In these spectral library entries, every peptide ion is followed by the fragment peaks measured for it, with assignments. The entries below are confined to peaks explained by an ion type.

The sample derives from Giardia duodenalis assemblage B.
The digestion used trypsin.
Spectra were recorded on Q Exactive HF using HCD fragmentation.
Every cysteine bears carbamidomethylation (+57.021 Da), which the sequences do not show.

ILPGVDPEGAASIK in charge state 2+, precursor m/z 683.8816
102.055 ... 8 imm(E)
129.102 ... 58 y1-18
130.086 ... 25 y1-17
147.113 ... 50 y1
199.180 ... 43 a2
227.176 ... 13 b2
254.150 ... 28 internal PGV
347.229 ... 15 y3
369.177 ... 93 internal PGVD
546.326 ... 10 y6
570.798 ... 88 y12^2
772.420 ... 100 y8
887.448 ... 26 y9
986.513 ... 10 y10
1043.534 ... 21 y11
1140.589 ... 25 y12
Conf.: confident, 98%

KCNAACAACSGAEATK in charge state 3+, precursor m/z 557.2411
129.102 ... 100 y1-18
130.086 ... 15 y1-17
133.043 ... 76 imm(C(cam))
143.082 ... 8 internal AA
147.113 ... 26 y1
204.082 ... 11 internal AC-28
230.150 ... 10 y2-18
232.075 ... 12 internal AC
248.161 ... 17 y2
273.128 ... 9 b5^2
303.112 ... 12 internal AAC
319.197 ... 22 y3
346.117 ... 7 internal CNA
353.145 ... 7 b6^2
388.663 ... 9 b7^2
412.184 ... 9 y8^2
448.239 ... 17 y4
474.212 ... 19 b4
519.277 ... 11 y5
528.227 ... 9 b5-17
545.250 ... 32 b5
576.299 ... 41 y6
645.316 ... 11 y7-18
663.331 ... 62 y7
705.278 ... 34 b6
776.314 ... 44 b7
823.363 ... 68 y8
847.350 ... 23 b8
894.401 ... 28 y9
965.430 ... 9 y10
Conf.: confident, 99%